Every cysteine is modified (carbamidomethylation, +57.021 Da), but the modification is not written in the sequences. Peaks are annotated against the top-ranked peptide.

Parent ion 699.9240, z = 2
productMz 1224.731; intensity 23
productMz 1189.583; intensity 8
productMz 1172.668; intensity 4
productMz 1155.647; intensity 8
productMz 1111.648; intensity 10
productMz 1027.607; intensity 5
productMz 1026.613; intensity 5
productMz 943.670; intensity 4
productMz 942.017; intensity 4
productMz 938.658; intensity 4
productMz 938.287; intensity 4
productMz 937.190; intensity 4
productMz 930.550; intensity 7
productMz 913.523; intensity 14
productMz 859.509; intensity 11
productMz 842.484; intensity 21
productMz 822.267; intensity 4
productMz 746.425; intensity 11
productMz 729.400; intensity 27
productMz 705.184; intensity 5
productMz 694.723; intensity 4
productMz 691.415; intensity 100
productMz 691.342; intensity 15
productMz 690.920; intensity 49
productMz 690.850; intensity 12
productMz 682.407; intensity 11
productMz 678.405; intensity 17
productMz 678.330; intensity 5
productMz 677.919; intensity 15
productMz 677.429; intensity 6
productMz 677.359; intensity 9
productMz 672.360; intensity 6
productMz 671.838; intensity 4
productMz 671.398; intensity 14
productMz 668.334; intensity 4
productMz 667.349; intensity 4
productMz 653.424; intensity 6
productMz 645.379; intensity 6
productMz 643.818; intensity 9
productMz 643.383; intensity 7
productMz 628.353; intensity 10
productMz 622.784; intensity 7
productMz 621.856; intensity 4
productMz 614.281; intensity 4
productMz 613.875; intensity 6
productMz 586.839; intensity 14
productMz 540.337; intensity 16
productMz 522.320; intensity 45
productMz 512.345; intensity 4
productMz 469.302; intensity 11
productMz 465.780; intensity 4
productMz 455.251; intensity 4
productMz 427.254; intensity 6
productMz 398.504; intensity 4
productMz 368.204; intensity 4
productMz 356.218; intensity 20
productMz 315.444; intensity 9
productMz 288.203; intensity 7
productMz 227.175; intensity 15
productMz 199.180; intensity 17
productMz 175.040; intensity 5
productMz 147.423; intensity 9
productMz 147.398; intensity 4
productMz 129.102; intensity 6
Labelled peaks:
288.203: y_2 +LR
645.379: y_5 +SNR
746.425: y_6 +T
859.509: y_7 +L
930.550: y_8 +A
465.780: y_8^2
522.320: y_9^2 +L
1172.668: y_10 +E
586.839: y_10^2
643.383: y_11^2 +L
227.175: b_2 +LL
356.218: b_3 +E
469.302: b_4 +L
540.337: b_5 +A
653.424: b_6 +L
1111.648: b_10
1224.731: b_11 +L
628.353: y_5-17
729.400: y_6-17
842.484: y_7-17
913.523: y_8-17
1026.613: y_9-17
1155.647: y_10-17
199.180: a_2
512.345: a_5
690.920: precursor-18^2
691.415: precursor-17^2
427.254: int(LELA)
1027.607: y_9-17 13C
Suggested sequence: LLELALTSNRLR
Assignment confidence: firm, 99%
Modified residues: none; Calculated monoisotopic mass: 1397.8354 Da; Neutral mass: 1397.833 Da; Residues the ladder does not order: S8-R10

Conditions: Sample conditions: run type: standard. Fragmentation used: HCD. The sample consists of synthetic peptides.